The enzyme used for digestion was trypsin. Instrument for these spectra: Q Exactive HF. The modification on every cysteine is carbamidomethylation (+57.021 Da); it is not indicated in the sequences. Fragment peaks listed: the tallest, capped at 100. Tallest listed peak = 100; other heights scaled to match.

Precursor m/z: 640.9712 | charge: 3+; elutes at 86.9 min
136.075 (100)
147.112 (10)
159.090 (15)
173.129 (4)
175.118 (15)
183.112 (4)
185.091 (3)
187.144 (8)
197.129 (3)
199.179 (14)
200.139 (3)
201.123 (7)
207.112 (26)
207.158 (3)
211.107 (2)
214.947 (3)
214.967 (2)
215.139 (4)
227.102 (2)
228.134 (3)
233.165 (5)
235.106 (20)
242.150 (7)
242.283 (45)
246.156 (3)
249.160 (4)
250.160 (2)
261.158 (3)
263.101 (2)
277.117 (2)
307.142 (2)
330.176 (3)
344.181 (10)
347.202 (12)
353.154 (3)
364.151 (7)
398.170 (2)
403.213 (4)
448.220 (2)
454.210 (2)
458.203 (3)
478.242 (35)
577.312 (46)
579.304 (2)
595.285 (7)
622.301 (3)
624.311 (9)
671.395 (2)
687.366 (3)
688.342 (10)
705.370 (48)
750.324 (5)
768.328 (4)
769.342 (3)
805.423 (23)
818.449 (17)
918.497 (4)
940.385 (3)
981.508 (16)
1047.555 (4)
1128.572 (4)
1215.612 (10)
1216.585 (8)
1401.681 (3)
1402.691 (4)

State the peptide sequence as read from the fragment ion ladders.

The precursor is at m/z 640.9712, its charge is 3+, and its neutral mass is 1919.892 Da.

The y series goes from the C-terminus, and its starting value is water plus a proton (19.018):
y1 175.118: +156.100 = R
y2 246.156: +71.038 = A
y3 347.202: +101.046 = T
y4 478.242: +131.040 = M
y5 577.312: +99.070 = V
y6 705.370: +128.058 = Q
y7 818.449: +113.079 = L/I
y8 981.508: +163.059 = Y
y9 1128.572: +147.064 = F
y10 1215.612: +87.040 = S
y11 1401.681: +186.069 = W
Step from the final y ion to the whole peptide (MH+): 519.22 = a stretch that the mass alone does not identify

Combined: <gap 519.22>WSFYLQVMTAR. These steps give only the mass of each gap. Any L could be I.

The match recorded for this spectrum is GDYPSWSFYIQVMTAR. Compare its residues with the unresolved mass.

519.22 Da is GDYPS, whose residues add up to 519.197.
Peptide mass: 1919.888 Da (calculated).

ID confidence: 0.99
Peak labels: imm. Y (136.075); imm. W (159.090); y1 (175.118); internal PS (185.091); internal QV-CO (200.139); internal SF-CO (207.112); internal QV (228.134); internal SF (235.106); internal IQ (242.150); y2 (246.156); y3-NH3 (330.176); y6-H2O²⁺ (344.181); y3 (347.202); internal SFY (398.170); internal PSWS (458.203); y4 (478.242); y5 (577.312); y6-H2O (687.366); y6-NH3 (688.342); y6 (705.370); internal PSWSFY (768.328); y7 (818.449); b8 (940.385); y8 (981.508); y9 (1128.572); y10 (1215.612); y11 (1401.681); y11 M+1 (1402.691)